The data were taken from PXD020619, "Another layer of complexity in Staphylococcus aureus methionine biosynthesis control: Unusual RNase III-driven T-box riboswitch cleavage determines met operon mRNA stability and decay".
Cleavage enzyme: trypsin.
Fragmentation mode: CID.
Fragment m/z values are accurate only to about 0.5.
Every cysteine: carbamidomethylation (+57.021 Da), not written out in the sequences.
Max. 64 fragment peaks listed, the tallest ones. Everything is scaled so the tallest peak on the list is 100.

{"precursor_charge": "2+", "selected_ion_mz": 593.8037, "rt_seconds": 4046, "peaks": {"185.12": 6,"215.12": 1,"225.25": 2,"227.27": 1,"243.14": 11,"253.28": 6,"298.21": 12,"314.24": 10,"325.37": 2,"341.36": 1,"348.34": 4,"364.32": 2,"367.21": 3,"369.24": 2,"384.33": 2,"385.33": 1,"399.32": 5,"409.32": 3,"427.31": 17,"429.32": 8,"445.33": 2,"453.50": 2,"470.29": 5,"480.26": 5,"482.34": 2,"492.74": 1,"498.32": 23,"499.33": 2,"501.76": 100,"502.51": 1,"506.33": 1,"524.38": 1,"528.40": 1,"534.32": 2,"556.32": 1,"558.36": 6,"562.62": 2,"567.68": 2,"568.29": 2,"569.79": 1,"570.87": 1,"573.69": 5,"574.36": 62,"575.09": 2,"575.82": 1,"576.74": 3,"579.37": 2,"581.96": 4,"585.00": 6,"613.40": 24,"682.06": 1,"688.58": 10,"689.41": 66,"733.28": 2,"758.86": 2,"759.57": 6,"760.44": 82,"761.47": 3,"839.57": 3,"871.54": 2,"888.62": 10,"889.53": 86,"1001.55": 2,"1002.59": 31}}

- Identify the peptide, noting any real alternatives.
  #1 ALLEADPEYR[Label:13C(6)15N(4)], probability 99%

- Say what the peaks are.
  {"298.21": "b3+", "348.34": "y2+", "399.32": "a4+", "409.32": "b4-H2O+", "427.31": "b4+", "480.26": "b5-H2O+", "498.32": "b5+", "499.33": "b5+ M+1", "501.76": "y8++", "558.36": "y9++", "574.36": "y4+", "585.00": "precursor-H2O++", "613.40": "b6+", "689.41": "y5+", "760.44": "y6+", "761.47": "y6+ M+1", "839.57": "b8+", "871.54": "y7-H2O+", "889.53": "y7+", "1002.59": "y8+"}

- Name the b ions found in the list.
  b3, b4, b5, b6 and b8.

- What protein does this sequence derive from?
  Small ribosomal subunit protein uS9 (rpsI, A6QJ59), residues 86 to 95.